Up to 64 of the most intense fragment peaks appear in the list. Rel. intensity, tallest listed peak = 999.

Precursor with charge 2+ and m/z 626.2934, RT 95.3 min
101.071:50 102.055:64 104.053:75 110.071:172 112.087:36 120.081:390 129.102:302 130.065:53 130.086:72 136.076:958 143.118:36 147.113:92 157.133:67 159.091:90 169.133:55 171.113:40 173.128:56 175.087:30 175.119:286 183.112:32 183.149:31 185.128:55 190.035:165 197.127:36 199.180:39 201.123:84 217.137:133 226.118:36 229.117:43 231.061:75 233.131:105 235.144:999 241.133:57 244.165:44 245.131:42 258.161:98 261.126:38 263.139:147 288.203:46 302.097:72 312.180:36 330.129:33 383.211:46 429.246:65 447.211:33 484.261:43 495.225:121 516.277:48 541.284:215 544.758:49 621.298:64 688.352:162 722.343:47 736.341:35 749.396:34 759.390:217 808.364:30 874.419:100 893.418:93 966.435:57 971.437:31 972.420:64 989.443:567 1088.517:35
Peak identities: y1 +R (175.119); y2 +H (312.180); y3 +A (383.211); y4 +T (484.261); y5 +G (541.284); y6 +F (688.352); y7 +A (759.390); y8 +D (874.419); y9 +N[+0.9840] (989.443); y9++ (495.225); y10 +V (1088.517); y10++ (544.758); b2 +YV (263.139); y9-H2O (971.437); y9-NH3 (972.420); b2-H2O (245.131); a2 (235.144); int(N[+0.9840]D) (231.061); int(N[+0.9840]DA) (302.097); int(VN[+0.9840]D) (330.129); imm(H) (110.071); imm(R-NH3) (112.087); imm(F) (120.081); imm(Y) (136.076)
Putative IDs:
1) YVN[+0.9840]DAFGTAHR | near certain
Formula: C55H78N16O18; Theoretical neutral mass: 1250.5680 Da; Precursor mass error: +3.4 ppm; Intensity explained: 65%; Backbone bonds with an ion: 10 of 10; Observed mass: 1250.572 Da; Order not shown by the fragments: none

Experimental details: Organism of origin: Homo sapiens. Conditions of this sample: strain: primary erythroid progenitor (CFU-E) cells; material: whole cell lysate; clinical group: healthy donor; treatment: unstimulated, growth factor deprived; method: label-free LC-MS/MS, Q Exactive. Peptide fragmentation: HCD.